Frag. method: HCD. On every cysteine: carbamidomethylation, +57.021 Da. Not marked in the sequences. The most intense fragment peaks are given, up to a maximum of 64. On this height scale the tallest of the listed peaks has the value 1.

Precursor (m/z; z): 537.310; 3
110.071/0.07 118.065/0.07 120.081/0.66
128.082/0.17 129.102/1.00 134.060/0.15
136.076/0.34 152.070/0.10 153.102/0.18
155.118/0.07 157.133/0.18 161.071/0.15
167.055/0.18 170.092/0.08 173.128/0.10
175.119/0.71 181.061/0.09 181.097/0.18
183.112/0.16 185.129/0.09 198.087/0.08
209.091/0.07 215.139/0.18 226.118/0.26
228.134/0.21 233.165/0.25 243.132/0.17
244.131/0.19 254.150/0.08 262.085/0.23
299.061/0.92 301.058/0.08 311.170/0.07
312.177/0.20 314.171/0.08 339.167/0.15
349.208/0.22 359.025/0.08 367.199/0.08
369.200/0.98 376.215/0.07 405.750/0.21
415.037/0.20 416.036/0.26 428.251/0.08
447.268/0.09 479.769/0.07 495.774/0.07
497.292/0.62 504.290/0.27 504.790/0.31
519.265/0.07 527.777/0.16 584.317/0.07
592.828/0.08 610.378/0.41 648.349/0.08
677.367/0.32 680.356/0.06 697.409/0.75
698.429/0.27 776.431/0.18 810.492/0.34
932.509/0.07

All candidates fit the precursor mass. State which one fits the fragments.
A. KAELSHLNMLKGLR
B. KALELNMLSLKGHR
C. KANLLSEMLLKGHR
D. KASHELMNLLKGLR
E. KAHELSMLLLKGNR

Answer: B (KALELNMLSLKGHR). For the b and y ions, the match counts are 1 for A, 9 for B, 5 for C, 1 for D and 1 for E.

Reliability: very high
Peak labels: 110.07: imm. H, 175.12: y1, 183.11: b2-17, 312.18: y2, 314.17: internal ALE, 349.21: y6(2+), 369.20: y3, 405.75: y7(2+), 497.29: y4, 610.38: y5, 697.41: y6, 810.49: y7